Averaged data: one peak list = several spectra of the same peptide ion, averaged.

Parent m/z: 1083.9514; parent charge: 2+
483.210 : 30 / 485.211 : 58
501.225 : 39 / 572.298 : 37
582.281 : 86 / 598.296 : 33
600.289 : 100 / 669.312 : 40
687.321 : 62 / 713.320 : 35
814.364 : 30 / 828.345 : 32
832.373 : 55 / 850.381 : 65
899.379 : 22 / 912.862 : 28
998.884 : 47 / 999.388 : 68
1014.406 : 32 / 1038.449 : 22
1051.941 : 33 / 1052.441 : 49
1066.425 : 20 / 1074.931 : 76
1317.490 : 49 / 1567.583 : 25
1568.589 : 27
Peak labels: y3+ (485.211), y4+ (598.296), y5+ (713.320), y6+ (828.345), y7+ (899.379), y8+ (1014.406), y11+ (1317.490), y13+ (1567.583), y16++ (912.862), y18++ (998.884), b6+ (501.225), b7+ (600.289), b8+ (687.321), b9+ (850.381), b11+ (1038.449), b6-H2O+ (483.210), b7-H2O+ (582.281), b8-H2O+ (669.312), b9-H2O+ (832.373), a7+ (572.298), parent-CH4SO++ (1051.941), parent-H2O++ (1074.931), y18++ iso1 (999.388), parent-CH4SO++ iso1 (1052.441), y13+ iso1 (1568.589)
Proposed sequence: GIGDGTVSYGMDDADDIYM[Oxidation]R [99%]
Mods: oxidation on M19; Elemental formula: C89H135N23O36S2; Calculated monoisotopic mass: 2165.8882 Da; Share of listed intensity explained: 96%; Bond coverage: 13 of 19; Residues the ladder does not order: G1-I2, G3-D4, G5-T6, G10-M11, Y18-R20

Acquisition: Sample organism: Zea mays. The fragmentation method was CID.